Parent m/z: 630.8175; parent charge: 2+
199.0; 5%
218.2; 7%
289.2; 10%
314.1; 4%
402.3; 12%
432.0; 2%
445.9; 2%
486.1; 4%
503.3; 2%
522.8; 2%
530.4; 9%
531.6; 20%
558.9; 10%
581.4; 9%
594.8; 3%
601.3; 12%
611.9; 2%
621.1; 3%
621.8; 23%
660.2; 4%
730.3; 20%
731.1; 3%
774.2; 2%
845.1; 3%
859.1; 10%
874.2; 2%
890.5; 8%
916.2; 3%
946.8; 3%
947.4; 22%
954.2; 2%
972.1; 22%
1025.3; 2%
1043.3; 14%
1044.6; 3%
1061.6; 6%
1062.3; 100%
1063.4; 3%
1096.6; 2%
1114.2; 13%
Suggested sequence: VVDGC(+57.02)EAQIAAK
Confidence: 0.99
Also possible: n/a
Molecular formula: C52H89N15O19S
Monoisotopic mass: 1259.6180 Da
Precursor error: +1.9 ppm
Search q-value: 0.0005
Precursor neutral mass: 1259.620 Da
Order not shown by the fragments: A11-K12
Assigned peaks:
199.0; 5% "b2"
218.2; 7% "y2"
289.2; 10% "y3"
314.1; 4% "b3"
402.3; 12% "y4"
432.0; 2% "?"
445.9; 2% "y8 2+"
486.1; 4% "?"
503.3; 2% "a5"
522.8; 2% "?"
530.4; 9% "y5"
531.6; 20% "y10 2+"
558.9; 10% "?"
581.4; 9% "y11 2+"
594.8; 3% "?"
601.3; 12% "y6"
611.9; 2% "?"
621.1; 3% "?"
621.8; 23% "prec-H2O 2+"
660.2; 4% "b6"
730.3; 20% "y7"
731.1; 3% "?"
774.2; 2% "?"
845.1; 3% "?"
859.1; 10% "b8"
874.2; 2% "?"
890.5; 8% "y8"
916.2; 3% "?"
946.8; 3% "?"
947.4; 22% "y9"
954.2; 2% "?"
972.1; 22% "?"
1025.3; 2% "b10-H2O"
1043.3; 14% "b10"
1044.6; 3% "y10-H2O"
1061.6; 6% "?"
1062.3; 100% "y10"
1063.4; 3% "y10 iso1"
1096.6; 2% "b11-H2O"
1114.2; 13% "?"

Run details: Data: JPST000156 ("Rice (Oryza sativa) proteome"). Origin (species): Oryza sativa. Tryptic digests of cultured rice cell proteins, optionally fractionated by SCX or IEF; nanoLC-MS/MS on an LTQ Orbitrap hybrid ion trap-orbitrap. Conditions of this sample: material: undifferentiated cultured cells; extract: tryptic digest; fraction: SCX fraction 2. Proteolytic enzyme: trypsin. MS instrument: LTQ Orbitrap. Fragment m/z values are accurate only to about 0.5.